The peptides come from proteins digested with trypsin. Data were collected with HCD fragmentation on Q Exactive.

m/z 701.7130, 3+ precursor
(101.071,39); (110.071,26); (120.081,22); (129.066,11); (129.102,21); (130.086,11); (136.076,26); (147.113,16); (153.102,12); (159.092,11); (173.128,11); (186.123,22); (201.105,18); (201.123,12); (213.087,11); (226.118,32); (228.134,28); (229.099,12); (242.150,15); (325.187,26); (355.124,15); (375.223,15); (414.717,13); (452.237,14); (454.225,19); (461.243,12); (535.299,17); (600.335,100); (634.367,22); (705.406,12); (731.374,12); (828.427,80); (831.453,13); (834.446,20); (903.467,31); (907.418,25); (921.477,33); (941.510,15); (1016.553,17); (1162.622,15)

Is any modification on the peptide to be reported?
No, none to report.

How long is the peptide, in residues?
Number of residues: 19.

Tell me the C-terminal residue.
K, that is, lysine.

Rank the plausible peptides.
#1 VQVAHVAESIQLPMPQVEK | 99%

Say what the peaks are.
101.071 (Imm-Q) | 110.071 (Imm-H) | 129.102 (y1-H2O) | 130.086 (y1-NH3) | 147.113 (y1) | 173.128 (internal SI-CO) | 201.105 (internal PM-CO) | 201.123 (internal SI) | 226.118 (internal PQ) | 228.134 (b2) | 229.099 (internal PM) | 242.150 (internal IQ) | 325.187 (internal PQV) | 375.223 (y3) | 414.717 (y7 2+) | 452.237 (b9-H2O 2+) | 461.243 (b9 2+) | 535.299 (b5) | 600.335 (y5) | 634.367 (b6) | 705.406 (b7) | 731.374 (y6) | 828.427 (y7) | 834.446 (b8) | 903.467 (b9-H2O) | 921.477 (b9) | 941.510 (y8) | 1016.553 (b10-H2O) | 1162.622 (b11)